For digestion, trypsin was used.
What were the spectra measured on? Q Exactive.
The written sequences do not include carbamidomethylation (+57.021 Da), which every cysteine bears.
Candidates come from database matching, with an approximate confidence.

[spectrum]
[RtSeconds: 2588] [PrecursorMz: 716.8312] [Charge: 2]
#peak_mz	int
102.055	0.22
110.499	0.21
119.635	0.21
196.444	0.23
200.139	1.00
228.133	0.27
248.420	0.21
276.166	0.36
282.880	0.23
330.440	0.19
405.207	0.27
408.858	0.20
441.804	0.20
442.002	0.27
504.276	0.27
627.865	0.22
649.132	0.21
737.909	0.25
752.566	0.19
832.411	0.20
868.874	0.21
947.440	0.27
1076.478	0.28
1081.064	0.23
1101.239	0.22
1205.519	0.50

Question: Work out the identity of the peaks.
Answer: 200.139 (a2); 1205.519 (y10); 276.166 (y2); 1076.478 (y9); 228.133 (b2); 504.276 (y4); 947.440 (y8); 405.207 (y3); 102.055 (E immonium); 832.411 (y7)

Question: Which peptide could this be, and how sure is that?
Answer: NLEEDEQAVETR [near certain, 99%]

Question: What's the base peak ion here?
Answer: m/z 200.139 is identified as a2, representing the first 2 residues (NL), charge 1+, minus CO.

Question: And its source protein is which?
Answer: Trichohyalin-like (LOC115580185, A0A671TIU8), residues 2284 to 2295.

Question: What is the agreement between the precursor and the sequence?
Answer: The error is +0.1 ppm relative to the theoretical m/z of 716.8312.

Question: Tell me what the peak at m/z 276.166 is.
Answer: At m/z 276.166 the ion is y2, which denotes the last 2 residues (TR), charge 1+.